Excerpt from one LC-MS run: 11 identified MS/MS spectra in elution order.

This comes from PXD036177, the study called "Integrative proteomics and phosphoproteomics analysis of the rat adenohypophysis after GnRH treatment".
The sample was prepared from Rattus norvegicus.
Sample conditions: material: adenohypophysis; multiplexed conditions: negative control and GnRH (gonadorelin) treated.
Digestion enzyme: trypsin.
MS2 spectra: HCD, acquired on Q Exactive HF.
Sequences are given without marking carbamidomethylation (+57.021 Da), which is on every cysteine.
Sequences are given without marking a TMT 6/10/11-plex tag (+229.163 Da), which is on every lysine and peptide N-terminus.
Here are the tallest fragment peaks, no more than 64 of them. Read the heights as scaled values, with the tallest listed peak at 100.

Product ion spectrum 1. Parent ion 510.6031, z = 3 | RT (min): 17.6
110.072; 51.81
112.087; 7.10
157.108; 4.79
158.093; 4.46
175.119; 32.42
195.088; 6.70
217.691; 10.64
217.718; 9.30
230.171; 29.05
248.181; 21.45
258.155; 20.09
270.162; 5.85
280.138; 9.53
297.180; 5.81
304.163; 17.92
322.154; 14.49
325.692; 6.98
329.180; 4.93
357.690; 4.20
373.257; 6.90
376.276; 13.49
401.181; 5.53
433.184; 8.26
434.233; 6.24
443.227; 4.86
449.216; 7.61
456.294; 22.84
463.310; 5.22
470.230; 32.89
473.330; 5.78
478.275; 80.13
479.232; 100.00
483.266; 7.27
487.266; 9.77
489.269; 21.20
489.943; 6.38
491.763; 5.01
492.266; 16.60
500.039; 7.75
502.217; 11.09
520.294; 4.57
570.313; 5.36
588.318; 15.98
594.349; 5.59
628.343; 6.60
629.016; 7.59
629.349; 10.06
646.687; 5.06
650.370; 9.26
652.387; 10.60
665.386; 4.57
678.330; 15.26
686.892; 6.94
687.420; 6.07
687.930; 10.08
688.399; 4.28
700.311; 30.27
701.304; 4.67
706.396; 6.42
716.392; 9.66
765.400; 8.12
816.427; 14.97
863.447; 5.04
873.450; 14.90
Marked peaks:
ion	m/z
immonium H	110.072
immonium R-NH3	112.087
y1-H2O+	157.108
y1-NH3+	158.093
y1+	175.119
cleaved tag	230.171
y5-CH4SO++	297.180
y6-CH4SO++	325.692
y5++	329.180
y6++	357.690
y3+	373.257
y4-CH4SO+	456.294
b2+	487.266
p-CH4SO+++	489.269
y4+	520.294
b3-H2O+	570.313
b3+	588.318
y6-CH4SO+	650.370
p++	765.400
b5+	816.427
b6+	873.450
Possible identities:
1. QETLDGHM[+15.9949]VVR, probability 99%
Calculated monoisotopic mass: 1528.7871 Da
Mass error: +0.3 ppm
Bonds covered: 7 of 10
Organism: Rattus norvegicus

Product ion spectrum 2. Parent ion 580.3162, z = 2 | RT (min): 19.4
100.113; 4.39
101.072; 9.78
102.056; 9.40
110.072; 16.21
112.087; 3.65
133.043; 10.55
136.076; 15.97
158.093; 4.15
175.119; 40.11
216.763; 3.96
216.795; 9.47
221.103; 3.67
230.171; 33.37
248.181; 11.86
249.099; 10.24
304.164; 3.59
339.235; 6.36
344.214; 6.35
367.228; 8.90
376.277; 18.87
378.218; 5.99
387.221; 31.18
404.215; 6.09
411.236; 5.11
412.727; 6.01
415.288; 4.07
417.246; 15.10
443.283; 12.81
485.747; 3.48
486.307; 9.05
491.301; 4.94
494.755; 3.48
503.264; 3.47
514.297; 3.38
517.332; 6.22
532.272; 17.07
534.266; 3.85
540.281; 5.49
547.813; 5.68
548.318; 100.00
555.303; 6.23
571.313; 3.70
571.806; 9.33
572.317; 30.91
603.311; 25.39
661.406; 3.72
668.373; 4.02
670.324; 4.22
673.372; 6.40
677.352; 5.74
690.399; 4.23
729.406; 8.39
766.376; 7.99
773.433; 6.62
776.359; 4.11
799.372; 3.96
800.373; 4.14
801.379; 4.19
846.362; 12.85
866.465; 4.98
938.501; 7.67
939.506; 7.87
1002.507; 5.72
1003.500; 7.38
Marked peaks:
ion	m/z
immonium H	110.072
immonium R-NH3	112.087
y1-NH3+	158.093
y1+	175.119
cleaved tag	230.171
a1+	339.235
b1+	367.228
y4-NH3+	411.236
a2+	486.307
b2+	514.297
p-CH4SO++	548.318
p-H2O++	571.313
p-NH3++	571.806
b4-CH4SO+	668.373
y7-CH4SO+	729.406
Possible identities:
1. HFM[+15.9949]APGVR, probability 90%
Calculated monoisotopic mass: 1158.6171 Da
Mass error: +0.7 ppm
Bonds covered: 3 of 7
Likely also present: TSVCCVEDGVSHR (3+), giving y5+ 555.303, y6+ 670.324, b4+ 677.352, y7+ 799.372

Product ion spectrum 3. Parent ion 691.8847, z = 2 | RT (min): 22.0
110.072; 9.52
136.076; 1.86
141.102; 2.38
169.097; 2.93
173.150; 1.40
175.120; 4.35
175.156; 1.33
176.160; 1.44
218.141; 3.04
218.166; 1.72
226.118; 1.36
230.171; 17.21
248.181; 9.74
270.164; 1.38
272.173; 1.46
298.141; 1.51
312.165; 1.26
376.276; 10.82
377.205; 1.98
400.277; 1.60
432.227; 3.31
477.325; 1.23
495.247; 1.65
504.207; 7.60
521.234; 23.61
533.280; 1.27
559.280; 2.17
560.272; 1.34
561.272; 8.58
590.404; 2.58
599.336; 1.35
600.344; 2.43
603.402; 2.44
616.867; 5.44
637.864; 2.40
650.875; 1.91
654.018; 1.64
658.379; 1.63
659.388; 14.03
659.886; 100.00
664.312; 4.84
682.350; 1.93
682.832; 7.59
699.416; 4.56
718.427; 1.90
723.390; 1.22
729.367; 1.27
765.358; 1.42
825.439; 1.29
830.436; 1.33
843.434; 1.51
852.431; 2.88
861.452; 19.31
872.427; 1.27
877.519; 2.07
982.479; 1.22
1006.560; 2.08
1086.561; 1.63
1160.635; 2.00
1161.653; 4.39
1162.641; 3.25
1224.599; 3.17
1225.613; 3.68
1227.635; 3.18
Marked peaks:
ion	m/z
cleaved tag	230.171
y1+	376.276
b1+	377.205
y2+	477.325
y3+	590.404
p-CH4SO++	659.886
b4+	664.312
y6+	877.519
y7+	1006.560
Possible identities:
1. M[+15.9949]EGTELTK, probability 90%
Calculated monoisotopic mass: 1381.7529 Da
Mass error: +1.4 ppm
Bonds covered: 6 of 7
Organism: Rattus norvegicus

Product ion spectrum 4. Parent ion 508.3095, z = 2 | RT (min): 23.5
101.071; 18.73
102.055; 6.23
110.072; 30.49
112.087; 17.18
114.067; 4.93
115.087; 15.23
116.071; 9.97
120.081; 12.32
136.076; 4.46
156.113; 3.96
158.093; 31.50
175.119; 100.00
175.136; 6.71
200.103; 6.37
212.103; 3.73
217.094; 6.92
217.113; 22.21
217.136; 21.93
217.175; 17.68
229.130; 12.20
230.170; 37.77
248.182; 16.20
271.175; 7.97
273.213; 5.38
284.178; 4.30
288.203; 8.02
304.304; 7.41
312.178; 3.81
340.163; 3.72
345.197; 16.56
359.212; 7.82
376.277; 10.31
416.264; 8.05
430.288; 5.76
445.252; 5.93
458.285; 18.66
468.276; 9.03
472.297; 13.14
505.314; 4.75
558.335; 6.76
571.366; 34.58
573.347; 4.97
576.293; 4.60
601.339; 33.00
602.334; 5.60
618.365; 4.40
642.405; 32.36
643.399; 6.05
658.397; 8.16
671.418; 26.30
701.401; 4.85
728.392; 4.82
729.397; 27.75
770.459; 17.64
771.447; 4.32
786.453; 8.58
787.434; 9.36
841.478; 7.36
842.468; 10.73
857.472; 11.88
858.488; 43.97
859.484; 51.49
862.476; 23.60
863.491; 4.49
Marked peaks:
ion	m/z
immonium Q	101.071
immonium R-NH3	112.087
y1-NH3+	158.093
y1+	175.119
y2-NH3+	229.130
cleaved tag	230.170
b1+	345.197
a2+	430.288
y4+	445.252
b2+	458.285
y5+	558.335
b3+	571.366
b4+	642.405
y6+	671.418
b5+	770.459
Possible identities:
1. DLIAQAR, probability 90%
2. DLLAQAR, probability 5%
I/L variants: identical fragment masses.
Calculated monoisotopic mass: 1014.6025 Da
Mass error: +1.9 ppm
Bonds covered: 6 of 6

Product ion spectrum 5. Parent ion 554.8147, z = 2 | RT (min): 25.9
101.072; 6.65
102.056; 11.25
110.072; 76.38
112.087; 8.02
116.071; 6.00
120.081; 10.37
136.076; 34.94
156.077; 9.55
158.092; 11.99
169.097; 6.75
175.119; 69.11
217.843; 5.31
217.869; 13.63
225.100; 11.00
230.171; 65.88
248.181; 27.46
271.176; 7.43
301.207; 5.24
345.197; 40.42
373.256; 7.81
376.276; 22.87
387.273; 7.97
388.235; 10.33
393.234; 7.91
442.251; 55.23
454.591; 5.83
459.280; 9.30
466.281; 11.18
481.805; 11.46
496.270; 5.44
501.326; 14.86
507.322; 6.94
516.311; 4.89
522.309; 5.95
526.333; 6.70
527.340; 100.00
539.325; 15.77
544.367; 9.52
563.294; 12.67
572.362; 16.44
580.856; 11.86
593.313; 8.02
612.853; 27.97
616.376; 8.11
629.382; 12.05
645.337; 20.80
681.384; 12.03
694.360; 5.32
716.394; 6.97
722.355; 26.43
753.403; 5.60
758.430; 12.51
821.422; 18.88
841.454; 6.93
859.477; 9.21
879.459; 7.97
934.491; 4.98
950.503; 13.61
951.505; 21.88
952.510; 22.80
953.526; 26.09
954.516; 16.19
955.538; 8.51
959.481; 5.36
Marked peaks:
ion	m/z
immonium E	102.056
immonium R-NH3	112.087
immonium Y	136.076
y1-NH3+	158.092
y1+	175.119
cleaved tag	230.171
y2-NH3+	271.176
y3+	387.273
b1+	393.234
y4+	516.311
b3+	593.313
a4+	694.360
y6+	716.394
b4+	722.355
b5+	821.422
Possible identities:
1. YAEEVIR, probability 95%
Calculated monoisotopic mass: 1107.6127 Da
Mass error: +1.9 ppm
Bonds covered: 5 of 6
Organism: Rattus norvegicus

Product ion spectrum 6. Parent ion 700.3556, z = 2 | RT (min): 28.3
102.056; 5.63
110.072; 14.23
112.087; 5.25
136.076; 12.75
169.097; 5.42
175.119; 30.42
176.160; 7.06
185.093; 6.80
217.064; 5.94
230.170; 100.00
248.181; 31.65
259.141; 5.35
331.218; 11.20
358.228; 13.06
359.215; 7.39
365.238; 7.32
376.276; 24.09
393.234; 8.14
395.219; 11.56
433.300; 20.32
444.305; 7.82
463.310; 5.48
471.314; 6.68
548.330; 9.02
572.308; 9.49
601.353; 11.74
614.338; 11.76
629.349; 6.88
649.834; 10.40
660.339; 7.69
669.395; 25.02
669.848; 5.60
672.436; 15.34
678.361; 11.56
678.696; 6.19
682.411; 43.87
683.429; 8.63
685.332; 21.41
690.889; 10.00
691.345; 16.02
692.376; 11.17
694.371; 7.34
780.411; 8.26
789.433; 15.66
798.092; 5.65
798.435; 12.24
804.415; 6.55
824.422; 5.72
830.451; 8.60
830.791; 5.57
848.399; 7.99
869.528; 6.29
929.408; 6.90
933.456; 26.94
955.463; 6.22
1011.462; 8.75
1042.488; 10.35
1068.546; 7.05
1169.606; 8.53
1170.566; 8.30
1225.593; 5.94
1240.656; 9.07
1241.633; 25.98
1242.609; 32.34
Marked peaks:
ion	m/z
immonium R-NH3	112.087
immonium Y	136.076
y1+	175.119
cleaved tag	230.170
y2-NH3+	259.141
b1+	358.228
b2+	471.314
p-H2O++	691.345
b5+	848.399
y7+	929.408
b6+	1011.462
y8+	1042.488
b8+	1225.593
Possible identities:
1. QLCGCYLTR, probability 90%
Calculated monoisotopic mass: 1398.6951 Da
Mass error: +1.1 ppm
Bonds covered: 5 of 8
Organism: Rattus norvegicus

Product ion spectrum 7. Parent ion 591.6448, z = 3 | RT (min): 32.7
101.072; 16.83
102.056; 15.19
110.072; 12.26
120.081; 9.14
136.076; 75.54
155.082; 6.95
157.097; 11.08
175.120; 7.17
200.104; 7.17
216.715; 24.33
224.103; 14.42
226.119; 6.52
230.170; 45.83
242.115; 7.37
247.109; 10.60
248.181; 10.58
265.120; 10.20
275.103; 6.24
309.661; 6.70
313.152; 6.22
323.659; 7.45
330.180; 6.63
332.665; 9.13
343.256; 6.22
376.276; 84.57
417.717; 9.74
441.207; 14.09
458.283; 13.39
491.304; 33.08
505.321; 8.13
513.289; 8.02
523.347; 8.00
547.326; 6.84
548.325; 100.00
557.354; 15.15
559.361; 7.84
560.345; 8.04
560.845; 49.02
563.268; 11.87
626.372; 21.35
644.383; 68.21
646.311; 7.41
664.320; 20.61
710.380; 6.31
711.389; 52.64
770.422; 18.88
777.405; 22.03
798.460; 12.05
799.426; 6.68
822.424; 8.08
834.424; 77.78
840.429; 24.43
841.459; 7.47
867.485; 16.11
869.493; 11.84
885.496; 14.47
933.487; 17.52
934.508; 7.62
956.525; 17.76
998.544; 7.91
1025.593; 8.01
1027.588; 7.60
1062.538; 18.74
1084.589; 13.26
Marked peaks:
ion	m/z
immonium E	102.056
immonium Y	136.076
int(GV)	157.097
cleaved tag	230.170
y1+	376.276
y2+	491.304
y3+	548.325
b3+	563.268
b4-H2O+	646.311
b4+	664.320
y4+	711.389
b6-CH4SO+	770.422
b5+	777.405
y5-H2O+	822.424
b6+	834.424
y5+	840.429
b7-CH4SO+	869.493
b7+	933.487
b8+	1062.538
Possible identities:
1. AM[+15.9949]DTLGVEYGDK, probability 99%
Calculated monoisotopic mass: 1771.9068 Da
Mass error: +3.3 ppm
Bonds covered: 9 of 11
Organism: Rattus norvegicus

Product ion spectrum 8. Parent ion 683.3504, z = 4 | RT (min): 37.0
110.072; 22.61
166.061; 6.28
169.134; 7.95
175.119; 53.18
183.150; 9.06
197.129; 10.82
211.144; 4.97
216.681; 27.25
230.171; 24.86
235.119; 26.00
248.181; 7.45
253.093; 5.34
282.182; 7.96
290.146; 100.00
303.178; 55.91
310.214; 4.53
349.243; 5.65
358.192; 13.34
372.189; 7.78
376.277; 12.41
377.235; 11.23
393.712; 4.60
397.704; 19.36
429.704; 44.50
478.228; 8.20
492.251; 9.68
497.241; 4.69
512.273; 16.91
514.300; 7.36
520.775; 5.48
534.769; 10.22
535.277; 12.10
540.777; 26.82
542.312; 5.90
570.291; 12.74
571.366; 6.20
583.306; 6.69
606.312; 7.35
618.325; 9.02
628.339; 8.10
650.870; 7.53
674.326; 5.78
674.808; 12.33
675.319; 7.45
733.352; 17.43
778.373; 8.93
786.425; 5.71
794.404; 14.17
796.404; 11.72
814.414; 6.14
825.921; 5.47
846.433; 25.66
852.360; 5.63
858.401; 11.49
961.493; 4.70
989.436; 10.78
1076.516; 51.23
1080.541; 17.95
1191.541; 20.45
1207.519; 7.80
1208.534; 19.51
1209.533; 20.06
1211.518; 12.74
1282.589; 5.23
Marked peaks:
ion	m/z
immonium H	110.072
y1+	175.119
cleaved tag	230.171
int(PIA)	282.182
y2+	303.178
int(PVL)	310.214
b5++	372.189
b6++	429.704
b7++	478.228
y8++	492.251
int(PVLSD)	512.273
b8++	534.769
b3+	535.277
y9++	540.777
b4-CH4SO+	542.312
b9++	570.291
b4+	606.312
y5+	618.325
y6+	733.352
b6-CH4SO+	794.404
y14++	796.404
b14++	825.921
y7+	846.433
b6+	858.401
y9+	1080.541
y11+	1282.589
Possible identities:
1. SAM[+15.9949]AHDPIAPVLSDPHLDTVDQR, probability 99%
Calculated monoisotopic mass: 2729.3646 Da
Mass error: +2.9 ppm
Bonds covered: 15 of 22
Organism: Rattus norvegicus
Likely also present: FHNWFDDR (2+), giving y2+ 290.146, b2+ 514.300, b3+ 628.339, y6+ 852.360, b5+ 961.493, b6+ 1076.516, b7+ 1191.541

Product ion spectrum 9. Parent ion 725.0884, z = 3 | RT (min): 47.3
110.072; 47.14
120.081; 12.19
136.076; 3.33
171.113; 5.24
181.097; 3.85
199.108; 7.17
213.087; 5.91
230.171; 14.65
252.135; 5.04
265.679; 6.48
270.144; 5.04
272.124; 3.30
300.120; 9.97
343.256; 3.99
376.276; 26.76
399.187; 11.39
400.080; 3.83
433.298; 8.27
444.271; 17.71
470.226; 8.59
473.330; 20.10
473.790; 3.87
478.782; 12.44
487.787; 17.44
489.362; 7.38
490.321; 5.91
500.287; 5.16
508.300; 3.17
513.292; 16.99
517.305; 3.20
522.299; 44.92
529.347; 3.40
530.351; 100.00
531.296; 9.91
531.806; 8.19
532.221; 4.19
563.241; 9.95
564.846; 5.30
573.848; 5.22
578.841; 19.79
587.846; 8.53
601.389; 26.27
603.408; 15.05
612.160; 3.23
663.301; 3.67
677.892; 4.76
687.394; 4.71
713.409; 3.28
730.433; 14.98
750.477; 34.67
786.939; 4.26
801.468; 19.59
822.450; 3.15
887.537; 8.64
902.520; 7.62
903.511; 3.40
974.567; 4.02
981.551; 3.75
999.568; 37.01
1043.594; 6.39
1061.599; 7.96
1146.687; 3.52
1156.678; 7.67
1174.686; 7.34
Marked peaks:
ion	m/z
immonium H	110.072
immonium F	120.081
int(PT-CO)	171.113
int(PT-H2O)	181.097
int(PT)	199.108
cleaved tag	230.171
int(PTA-H2O)	252.135
y3++	265.679
int(PTA)	270.144
int(AEA)	272.124
b1+	343.256
y1+	376.276
int(PTAE)	399.187
y2+	433.298
b5++	444.271
int(PTAEA)	470.226
b6-H2O++	478.782
b6++	487.787
b2+	490.321
y8++	500.287
b7-H2O++	522.299
y3+	530.351
b8-H2O++	578.841
b8++	587.846
y4+	601.389
b3+	603.408
b10-H2O++	677.892
y5-NH3+	713.409
y5+	730.433
b4+	750.477
b12++	786.939
y6+	801.468
b13++	822.450
b5+	887.537
y7+	902.520
b6+	974.567
y8-H2O+	981.551
y8+	999.568
b7-H2O+	1043.594
b7+	1061.599
a8+	1146.687
b8-H2O+	1156.678
b8+	1174.686
Possible identities:
1. LFIFHSSLPTAEAPGK, probability 99%
Calculated monoisotopic mass: 2172.2349 Da
Mass error: +3.9 ppm
Bonds covered: 15 of 15

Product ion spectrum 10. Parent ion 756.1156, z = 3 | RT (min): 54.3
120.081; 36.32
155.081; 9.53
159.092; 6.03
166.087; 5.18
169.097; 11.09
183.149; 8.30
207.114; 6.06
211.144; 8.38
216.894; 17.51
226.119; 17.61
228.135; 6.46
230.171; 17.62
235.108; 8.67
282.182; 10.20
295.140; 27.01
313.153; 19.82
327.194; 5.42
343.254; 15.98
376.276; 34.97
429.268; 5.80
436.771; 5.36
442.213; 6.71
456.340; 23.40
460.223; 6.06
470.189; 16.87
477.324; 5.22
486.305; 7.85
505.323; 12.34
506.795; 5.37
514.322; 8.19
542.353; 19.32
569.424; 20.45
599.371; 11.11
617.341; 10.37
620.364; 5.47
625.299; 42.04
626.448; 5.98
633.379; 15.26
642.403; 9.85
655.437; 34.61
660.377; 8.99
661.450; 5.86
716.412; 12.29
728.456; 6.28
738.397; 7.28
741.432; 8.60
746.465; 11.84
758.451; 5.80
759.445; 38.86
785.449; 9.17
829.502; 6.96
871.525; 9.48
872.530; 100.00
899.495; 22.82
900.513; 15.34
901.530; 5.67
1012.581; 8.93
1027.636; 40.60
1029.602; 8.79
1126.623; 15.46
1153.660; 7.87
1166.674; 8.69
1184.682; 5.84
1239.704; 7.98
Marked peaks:
ion	m/z
immonium W	159.092
cleaved tag	230.171
int(IPA)	282.182
y1+	376.276
b2+	429.268
y2+	505.323
y7++	514.322
b3+	542.353
b4+	599.371
y3+	633.379
y4-H2O+	728.456
y4+	746.465
b5+	785.449
b6+	899.495
b7+	1012.581
y7+	1027.636
b8+	1126.623
b9+	1239.704
Possible identities:
1. QAIGWNINIPALLQEK, probability 99%
Calculated monoisotopic mass: 2265.3251 Da
Mass error: -0.0 ppm
Bonds covered: 12 of 15
Organism: Rattus norvegicus

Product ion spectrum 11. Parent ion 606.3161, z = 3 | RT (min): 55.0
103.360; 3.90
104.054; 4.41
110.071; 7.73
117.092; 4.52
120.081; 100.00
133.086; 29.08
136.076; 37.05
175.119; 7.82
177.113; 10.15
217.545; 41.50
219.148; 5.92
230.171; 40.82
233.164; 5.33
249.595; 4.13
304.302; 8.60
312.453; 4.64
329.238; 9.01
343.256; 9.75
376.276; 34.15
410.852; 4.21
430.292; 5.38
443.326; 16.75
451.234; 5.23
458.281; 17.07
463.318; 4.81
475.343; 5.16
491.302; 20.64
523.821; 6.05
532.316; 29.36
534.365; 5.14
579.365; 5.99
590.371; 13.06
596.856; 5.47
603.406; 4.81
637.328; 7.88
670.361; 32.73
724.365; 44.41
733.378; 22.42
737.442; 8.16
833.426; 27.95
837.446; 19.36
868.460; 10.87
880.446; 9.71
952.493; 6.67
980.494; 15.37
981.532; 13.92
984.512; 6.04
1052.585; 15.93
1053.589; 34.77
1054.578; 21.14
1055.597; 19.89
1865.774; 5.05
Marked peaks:
ion	m/z
immonium F	120.081
immonium Y	136.076
y1+	175.119
cleaved tag	230.171
b1+	343.256
a2+	430.292
y3+	451.234
b2+	458.281
y5+	637.328
b4+	670.361
y6+	724.365
b5+	833.426
y7+	837.446
a6+	952.493
b6+	980.494
y8+	984.512
Possible identities:
1. LDPDYFISSVFER, probability 99%
Calculated monoisotopic mass: 1815.9246 Da
Mass error: +1.0 ppm
Bonds covered: 9 of 12
Organism: Rattus norvegicus